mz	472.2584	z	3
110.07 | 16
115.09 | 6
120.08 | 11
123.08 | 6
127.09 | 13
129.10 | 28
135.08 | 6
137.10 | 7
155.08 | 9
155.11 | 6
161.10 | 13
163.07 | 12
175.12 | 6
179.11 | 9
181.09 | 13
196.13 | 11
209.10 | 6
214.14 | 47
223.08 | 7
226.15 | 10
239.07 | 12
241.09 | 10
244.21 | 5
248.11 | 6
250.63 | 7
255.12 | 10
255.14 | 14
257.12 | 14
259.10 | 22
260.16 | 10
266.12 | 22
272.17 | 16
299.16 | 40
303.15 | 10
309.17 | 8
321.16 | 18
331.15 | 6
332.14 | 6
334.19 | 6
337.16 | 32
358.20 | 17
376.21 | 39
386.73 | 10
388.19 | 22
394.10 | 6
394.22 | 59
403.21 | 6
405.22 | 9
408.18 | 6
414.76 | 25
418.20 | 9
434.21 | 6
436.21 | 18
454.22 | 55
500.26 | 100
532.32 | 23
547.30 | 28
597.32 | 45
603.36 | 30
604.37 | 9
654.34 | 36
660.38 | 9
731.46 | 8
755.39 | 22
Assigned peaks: 175.12 y1; 272.17 y2; 403.21 y3; 500.26 y4; 250.63 y4++; 597.32 y5; 299.16 y5++; 654.34 y6; 755.39 y7; 266.12 b3; 337.16 b4; 434.21 b5; 547.30 b6; 660.38 b7; 255.14 y2-NH3; 248.11 b3-H2O; 309.17 a4; 110.07 imm. H
Best match: GAHAPLLTGPPMPR (near certain, 99%)
Molecular formula: C63H103N19O16S | Monoisotopic mass: 1413.7551 Da | Mass error: -1.2 ppm | Explained intensity: 38% | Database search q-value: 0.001 | Observed mass: 1413.753 Da | Stretches of unproven order: G1-H3

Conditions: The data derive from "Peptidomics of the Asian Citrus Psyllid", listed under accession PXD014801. The analysed material came from Diaphorina citri. No enzymatic digestion preceded the measurement of these peptides. The instrument used was Orbitrap Fusion Lumos.